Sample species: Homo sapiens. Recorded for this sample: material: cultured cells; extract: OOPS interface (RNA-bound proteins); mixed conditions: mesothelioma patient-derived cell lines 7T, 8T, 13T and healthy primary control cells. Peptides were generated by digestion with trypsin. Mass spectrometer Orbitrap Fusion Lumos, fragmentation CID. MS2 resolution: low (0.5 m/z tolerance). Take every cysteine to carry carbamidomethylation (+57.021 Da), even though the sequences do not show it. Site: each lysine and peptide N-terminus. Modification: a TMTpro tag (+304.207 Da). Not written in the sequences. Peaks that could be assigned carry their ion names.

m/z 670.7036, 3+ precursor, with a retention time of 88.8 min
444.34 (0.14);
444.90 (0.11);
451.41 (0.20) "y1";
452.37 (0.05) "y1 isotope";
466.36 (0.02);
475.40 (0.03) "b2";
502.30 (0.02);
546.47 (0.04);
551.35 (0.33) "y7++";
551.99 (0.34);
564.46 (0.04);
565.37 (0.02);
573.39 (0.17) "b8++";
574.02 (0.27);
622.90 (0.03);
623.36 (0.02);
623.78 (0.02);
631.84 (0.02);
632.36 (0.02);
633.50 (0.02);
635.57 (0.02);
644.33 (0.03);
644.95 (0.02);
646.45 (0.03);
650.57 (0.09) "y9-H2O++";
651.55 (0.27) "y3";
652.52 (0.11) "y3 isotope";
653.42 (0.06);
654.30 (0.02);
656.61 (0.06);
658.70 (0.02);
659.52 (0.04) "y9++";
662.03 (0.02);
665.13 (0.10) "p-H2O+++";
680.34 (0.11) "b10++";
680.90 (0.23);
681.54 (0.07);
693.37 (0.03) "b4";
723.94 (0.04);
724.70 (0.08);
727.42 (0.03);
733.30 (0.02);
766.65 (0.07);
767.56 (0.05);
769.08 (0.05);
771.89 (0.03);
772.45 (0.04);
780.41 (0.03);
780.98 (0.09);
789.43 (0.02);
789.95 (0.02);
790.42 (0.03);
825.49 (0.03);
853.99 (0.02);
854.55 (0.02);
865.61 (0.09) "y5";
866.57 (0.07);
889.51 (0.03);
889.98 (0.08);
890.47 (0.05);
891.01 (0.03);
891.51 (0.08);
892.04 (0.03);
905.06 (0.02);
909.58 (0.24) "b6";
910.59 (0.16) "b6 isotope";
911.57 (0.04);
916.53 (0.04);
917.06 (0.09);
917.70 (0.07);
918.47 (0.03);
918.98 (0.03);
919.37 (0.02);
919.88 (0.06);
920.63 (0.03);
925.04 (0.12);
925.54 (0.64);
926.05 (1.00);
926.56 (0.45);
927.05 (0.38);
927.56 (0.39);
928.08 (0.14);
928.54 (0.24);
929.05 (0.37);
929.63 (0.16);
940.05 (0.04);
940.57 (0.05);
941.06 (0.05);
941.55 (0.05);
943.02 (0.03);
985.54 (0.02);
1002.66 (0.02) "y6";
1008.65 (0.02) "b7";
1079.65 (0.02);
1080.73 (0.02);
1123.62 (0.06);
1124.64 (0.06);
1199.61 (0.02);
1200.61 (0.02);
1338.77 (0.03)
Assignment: GLAFTDVDVDSIK and a sodium ion in place of a proton (+21.982 Da), position not fixed by the fragments
Estimated probability: 40%
Precursor neutral mass: 2009.089 Da